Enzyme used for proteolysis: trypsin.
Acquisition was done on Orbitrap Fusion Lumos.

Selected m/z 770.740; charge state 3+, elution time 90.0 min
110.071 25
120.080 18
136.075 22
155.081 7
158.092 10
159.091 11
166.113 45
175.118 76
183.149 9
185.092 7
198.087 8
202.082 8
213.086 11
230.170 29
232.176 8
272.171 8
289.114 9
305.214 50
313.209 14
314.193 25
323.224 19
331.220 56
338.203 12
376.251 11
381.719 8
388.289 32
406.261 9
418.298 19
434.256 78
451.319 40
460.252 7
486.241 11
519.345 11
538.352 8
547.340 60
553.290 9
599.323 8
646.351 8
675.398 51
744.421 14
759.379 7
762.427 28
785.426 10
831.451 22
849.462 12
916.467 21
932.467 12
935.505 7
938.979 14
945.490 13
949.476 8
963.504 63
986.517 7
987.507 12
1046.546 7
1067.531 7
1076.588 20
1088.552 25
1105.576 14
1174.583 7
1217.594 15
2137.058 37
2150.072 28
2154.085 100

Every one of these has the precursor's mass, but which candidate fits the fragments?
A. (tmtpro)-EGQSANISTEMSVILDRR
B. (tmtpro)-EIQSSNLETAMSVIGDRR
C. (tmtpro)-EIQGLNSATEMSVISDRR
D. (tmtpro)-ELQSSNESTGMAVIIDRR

Select B ((tmtpro)-EIQSSNLETAMSVIGDRR).

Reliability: firm, 99%
Marked peaks:
mz,ion
158.092,y1-NH3+
166.113,y2++
175.118,y1+
202.082,int. SN
289.114,int. SSN
305.214,whole tag
313.209,y2-H2O+
314.193,y2-NH3+
331.220,y2+
406.261,a1+
434.256,b1+
486.241,y4-NH3+
519.345,a2+
547.340,b2+
553.290,y10++
599.323,y5-NH3+
675.398,b3+
744.421,b4-H2O+
762.427,b4+
785.426,y7-NH3+
831.451,b5-H2O+
849.462,b5+
916.467,y8-NH3+
935.505,a6+
938.979,y17++
945.490,b6-H2O+
963.504,b6+
986.517,y9-H2O+
987.507,y9-NH3+
1076.588,b7+
1088.552,y10-NH3+
1105.576,y10+
1217.594,y11-NH3+